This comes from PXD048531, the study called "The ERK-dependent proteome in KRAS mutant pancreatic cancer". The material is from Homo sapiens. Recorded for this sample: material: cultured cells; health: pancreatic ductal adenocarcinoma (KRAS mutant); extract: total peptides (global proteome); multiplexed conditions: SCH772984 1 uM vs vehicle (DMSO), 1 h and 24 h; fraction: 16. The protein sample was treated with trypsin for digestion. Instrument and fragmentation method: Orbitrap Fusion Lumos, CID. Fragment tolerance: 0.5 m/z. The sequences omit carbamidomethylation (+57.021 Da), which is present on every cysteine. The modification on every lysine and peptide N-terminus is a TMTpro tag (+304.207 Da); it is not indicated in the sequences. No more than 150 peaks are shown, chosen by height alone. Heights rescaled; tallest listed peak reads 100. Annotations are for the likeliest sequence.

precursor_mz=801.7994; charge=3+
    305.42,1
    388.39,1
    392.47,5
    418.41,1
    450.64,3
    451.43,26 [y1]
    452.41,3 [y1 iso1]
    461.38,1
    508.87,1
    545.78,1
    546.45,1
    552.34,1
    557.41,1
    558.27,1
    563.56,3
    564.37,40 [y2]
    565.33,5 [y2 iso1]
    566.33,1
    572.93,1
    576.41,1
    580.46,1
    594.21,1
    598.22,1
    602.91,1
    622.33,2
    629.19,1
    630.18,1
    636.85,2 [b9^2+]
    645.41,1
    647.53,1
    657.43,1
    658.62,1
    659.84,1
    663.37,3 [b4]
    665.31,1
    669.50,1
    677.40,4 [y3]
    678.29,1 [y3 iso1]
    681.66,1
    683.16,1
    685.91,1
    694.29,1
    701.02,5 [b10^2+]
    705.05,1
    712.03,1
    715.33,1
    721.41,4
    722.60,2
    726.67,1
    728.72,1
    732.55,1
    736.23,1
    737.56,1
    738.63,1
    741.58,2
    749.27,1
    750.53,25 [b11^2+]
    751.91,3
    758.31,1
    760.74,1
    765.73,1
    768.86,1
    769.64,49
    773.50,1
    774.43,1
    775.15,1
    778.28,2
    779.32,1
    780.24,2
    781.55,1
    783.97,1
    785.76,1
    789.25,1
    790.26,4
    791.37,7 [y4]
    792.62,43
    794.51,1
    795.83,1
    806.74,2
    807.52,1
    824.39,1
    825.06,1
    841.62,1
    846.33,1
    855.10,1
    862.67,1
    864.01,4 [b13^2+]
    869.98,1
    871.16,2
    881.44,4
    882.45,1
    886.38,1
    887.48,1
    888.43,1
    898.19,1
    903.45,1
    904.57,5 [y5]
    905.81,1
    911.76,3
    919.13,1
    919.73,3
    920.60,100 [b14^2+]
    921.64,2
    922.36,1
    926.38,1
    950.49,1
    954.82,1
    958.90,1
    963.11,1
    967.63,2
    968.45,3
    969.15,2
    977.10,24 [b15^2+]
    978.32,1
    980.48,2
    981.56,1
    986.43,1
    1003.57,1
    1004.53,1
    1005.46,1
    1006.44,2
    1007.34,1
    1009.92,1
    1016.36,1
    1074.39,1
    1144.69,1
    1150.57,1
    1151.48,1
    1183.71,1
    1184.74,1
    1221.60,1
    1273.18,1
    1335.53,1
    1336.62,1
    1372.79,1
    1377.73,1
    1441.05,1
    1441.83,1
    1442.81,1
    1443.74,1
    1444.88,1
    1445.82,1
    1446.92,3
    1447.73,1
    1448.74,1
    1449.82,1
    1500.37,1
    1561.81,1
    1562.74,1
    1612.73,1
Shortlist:
* SPSSPQQQQQVLNILK (prob. 99%)
Precursor error: -0.6 ppm; Explained intensity: 51%; Species: Homo sapiens